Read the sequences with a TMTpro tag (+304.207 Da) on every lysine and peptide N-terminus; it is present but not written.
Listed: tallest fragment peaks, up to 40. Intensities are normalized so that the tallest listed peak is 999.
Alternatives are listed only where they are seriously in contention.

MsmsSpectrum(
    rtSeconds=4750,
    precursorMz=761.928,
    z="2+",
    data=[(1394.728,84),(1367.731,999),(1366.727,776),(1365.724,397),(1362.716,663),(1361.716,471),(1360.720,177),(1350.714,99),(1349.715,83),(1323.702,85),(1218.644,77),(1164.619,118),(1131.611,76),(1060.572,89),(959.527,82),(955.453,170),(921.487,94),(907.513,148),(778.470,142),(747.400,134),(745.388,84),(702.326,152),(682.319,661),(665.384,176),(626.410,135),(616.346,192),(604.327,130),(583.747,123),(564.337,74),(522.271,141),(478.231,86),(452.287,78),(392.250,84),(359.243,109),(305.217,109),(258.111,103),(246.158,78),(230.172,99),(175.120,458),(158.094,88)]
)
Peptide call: SATTLEQEIAR 99%
Molecular formula: C58[13C]7H112N16[15N]2O23 | Share of listed intensity explained: 28% | Backbone bonds with an ion: 9 of 10 | Organism: Mus musculus
Interpreted peaks: y1 +R at 175.120, y2 +A at 246.158, y3 +I at 359.243, y5 +QE at 616.346, y6 +E at 745.388, y8 +TL at 959.527, y9 +T at 1060.572, y10 +A at 1131.611, b1 +S at 392.250, b3 +AT at 564.337, b4 +T at 665.384, b5 +L at 778.470, b6 +E at 907.513, b8 +QE at 1164.619, y1-NH3 at 158.094, y9-NH3^2 at 522.271, intact tag at 305.217

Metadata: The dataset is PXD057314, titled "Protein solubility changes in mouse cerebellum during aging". The sample derives from Mus musculus. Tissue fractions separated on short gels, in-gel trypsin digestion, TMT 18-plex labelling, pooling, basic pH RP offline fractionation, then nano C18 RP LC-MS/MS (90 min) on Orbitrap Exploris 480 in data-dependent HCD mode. Experimental condition: run type: fraction series; material: cerebellum; fraction: 42. Peptides were generated by digestion with trypsin. The mass spectrometer used was Orbitrap Exploris 480, with HCD as the fragmentation method.